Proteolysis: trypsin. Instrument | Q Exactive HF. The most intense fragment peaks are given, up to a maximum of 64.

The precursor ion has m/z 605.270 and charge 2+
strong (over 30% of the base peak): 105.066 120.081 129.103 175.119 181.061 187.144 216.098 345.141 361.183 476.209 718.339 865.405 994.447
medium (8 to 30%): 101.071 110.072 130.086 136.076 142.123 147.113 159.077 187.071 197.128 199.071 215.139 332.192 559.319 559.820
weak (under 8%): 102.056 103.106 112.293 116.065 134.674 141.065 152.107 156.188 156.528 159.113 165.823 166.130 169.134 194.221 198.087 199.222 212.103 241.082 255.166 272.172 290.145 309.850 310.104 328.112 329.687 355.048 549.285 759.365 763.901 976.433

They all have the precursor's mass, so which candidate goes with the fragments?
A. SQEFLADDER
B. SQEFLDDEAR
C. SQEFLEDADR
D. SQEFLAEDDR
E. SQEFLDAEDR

C
Matching b and y ions: 6 for A, 6 for B, 9 for C, 7 for D and 7 for E.

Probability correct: 0.90
Labelled peaks: 101.071 [imm(Q)], 102.056 [imm(E)], 120.081 [imm(F)], 159.077 [internal DA-CO], 175.119 [y1], 187.071 [internal DA], 198.087 [b2-H2O], 199.071 [b2-NH3], 216.098 [b2], 290.145 [y2], 328.112 [b3-NH3], 345.141 [b3], 361.183 [y3], 476.209 [y4], 718.339 [y6], 865.405 [y7], 976.433 [y8-H2O], 994.447 [y8]